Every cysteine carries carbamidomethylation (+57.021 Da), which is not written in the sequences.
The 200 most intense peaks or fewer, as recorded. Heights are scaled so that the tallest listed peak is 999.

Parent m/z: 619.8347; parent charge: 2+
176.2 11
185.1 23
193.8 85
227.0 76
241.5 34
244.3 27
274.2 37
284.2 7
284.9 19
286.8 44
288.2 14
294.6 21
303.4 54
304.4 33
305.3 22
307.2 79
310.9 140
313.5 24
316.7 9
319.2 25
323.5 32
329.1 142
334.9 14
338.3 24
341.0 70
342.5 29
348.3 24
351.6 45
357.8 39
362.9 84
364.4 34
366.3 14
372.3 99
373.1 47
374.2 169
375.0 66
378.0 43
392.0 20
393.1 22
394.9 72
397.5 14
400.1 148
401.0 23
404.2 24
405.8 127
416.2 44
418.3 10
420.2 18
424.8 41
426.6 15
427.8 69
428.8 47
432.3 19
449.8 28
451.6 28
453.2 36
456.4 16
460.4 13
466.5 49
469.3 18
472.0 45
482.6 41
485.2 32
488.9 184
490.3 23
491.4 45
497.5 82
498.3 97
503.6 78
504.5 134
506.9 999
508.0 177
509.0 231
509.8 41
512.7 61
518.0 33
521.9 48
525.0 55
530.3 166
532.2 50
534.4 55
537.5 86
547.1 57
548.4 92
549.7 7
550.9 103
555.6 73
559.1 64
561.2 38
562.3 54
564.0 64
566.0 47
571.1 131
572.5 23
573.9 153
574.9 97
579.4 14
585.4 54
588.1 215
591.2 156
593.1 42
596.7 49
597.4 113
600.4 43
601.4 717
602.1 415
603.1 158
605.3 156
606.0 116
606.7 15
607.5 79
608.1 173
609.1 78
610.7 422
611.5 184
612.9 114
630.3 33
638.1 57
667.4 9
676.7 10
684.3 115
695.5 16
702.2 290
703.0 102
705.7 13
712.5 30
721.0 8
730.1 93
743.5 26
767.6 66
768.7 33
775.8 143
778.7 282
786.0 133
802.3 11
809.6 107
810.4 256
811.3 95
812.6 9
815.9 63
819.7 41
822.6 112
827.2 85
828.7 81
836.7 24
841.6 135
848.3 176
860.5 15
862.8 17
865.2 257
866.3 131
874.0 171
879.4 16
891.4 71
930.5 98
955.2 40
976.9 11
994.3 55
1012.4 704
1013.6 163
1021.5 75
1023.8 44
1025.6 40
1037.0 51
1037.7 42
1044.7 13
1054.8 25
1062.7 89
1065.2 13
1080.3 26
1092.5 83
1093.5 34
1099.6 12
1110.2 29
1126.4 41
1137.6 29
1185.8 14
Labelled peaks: 227.0 = b2, 374.2 = b3, 506.9 = y8 2+, 601.4 = y5, 610.7 = precursor-H2O 2+, 684.3 = y6-H2O, 702.2 = y6, 848.3 = y7-NH3, 865.2 = y7, 866.3 = y7 13C, 1012.4 = y8, 1013.6 = y8 13C, 1092.5 = b9, 1093.5 = b9 13C
Proposed sequence: ILFYTGM(ox)IHK [90%]
Chemical formula: C59H91N13O14S; Explained intensity: 29%; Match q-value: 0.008; Source protein: Elongation factor G (fusA, B2UMU2); Protein positions: 37-46

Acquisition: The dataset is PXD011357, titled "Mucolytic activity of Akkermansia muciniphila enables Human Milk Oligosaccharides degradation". Taxon: Akkermansia muciniphila ATCC BAA-835. The proteins were cleaved with trypsin. Mass spectrometer LTQ Orbitrap, fragmentation CID. The fragment scans are low resolution (about ±0.5 m/z).